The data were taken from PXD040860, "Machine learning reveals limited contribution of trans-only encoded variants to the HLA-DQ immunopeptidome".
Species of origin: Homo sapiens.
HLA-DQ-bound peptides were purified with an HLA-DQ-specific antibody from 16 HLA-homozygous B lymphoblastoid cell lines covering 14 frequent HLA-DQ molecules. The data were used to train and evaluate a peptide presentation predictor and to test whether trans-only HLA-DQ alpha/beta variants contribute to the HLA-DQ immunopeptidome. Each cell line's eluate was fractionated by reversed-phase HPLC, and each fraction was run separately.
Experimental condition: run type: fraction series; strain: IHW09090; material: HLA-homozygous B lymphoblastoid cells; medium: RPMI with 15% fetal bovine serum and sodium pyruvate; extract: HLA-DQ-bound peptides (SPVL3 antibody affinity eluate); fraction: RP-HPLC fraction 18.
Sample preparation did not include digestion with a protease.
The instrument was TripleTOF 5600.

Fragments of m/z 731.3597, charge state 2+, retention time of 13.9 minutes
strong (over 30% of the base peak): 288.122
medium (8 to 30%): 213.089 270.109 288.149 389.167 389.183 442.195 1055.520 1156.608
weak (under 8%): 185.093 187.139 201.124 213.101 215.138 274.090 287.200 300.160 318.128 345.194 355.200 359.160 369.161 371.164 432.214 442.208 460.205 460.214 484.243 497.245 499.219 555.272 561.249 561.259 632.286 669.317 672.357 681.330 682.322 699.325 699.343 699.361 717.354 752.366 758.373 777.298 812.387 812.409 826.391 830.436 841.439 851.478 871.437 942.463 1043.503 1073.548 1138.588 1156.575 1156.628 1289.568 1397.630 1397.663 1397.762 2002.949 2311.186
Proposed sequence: ITTDAAGSIATATPDG
Conf.: highly likely
Also possible: none
Modified residues: none; Molecular formula: C60H100N16O26; Calculated mass: 1460.6995 Da; Matched intensity: 55%; Bond coverage: 7 of 15; Observed mass: 1460.705 Da; Order taken from the database: I1-T2, T3-S8, P14-G16
Assignments:
  185.093 int. PD-CO
  201.124 int. SI
  213.089 int. PD
  215.138 b2
  270.109 y3-H2O
  288.122 y3
  318.128 int. TTD
  389.167 y4
  442.195 y5-H2O
  460.205 y5
  484.243 b5-H2O
  555.272 b6-H2O
  561.249 y6
  632.286 y7
  699.325 b8-H2O
  717.354 b8
  812.409 b9-H2O
  830.436 b9
  942.463 y11-H2O
  1055.520 b12-H2O
  1073.548 b12
  1156.575 b13-H2O